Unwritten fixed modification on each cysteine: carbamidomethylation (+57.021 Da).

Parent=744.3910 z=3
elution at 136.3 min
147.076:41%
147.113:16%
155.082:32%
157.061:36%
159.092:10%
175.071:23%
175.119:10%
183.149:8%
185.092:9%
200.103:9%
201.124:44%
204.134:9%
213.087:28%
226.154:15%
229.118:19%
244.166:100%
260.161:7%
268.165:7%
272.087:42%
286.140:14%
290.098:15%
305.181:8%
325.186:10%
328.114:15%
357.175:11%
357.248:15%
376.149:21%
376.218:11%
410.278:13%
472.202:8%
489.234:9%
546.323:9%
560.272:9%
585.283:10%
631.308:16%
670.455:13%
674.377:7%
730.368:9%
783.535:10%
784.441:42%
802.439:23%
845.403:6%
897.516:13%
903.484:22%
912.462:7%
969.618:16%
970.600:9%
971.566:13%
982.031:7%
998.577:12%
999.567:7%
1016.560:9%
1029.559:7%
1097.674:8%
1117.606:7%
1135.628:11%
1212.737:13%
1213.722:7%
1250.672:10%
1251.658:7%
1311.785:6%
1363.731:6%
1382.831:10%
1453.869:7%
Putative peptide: DLGADIIVDMATLTGAQGIATGK
Estimated probability: 0.99
Modifications: none
Calculated mass: 2230.1515 Da
Matched intensity: 28%
Backbone bonds with an ion: 16 of 22
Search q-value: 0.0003
Source protein: Aminopeptidase-like 1 (Npepl1, A0A8I5Y6D5)
Position in protein: 401-423
Organism: Rattus norvegicus
Measured neutral mass: 2230.151 Da
Order taken from the database: D1-L2, I7-D9, M10-A11, G15-A16, G18-I19
Fragment ions:
201.12	a2+
784.44	y9-H2O+
802.44	y9+
903.48	y10+
229.12	b2+
147.11	y1+
286.14	b3+
376.22	y4+
357.18	b4+
585.28	b6+
204.13	y2+
546.32	y6+
1016.56	y11+
472.20	b5+
305.18	y3+
674.38	y7+
1117.61	y12+
912.46	b9+

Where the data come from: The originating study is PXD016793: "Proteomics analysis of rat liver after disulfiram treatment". Source species: Rattus norvegicus. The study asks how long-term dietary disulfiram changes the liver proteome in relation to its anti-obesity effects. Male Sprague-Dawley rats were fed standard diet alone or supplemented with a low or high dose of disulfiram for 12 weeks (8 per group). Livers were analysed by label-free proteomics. Experimental condition: strain: Sprague-Dawley; material: liver; treatment: disulfiram; dose: 100 mg/kg body weight; medium: standard diet; time: 12 weeks. Digestion protease: trypsin. MS instrument: Q Exactive | fragmentation: HCD.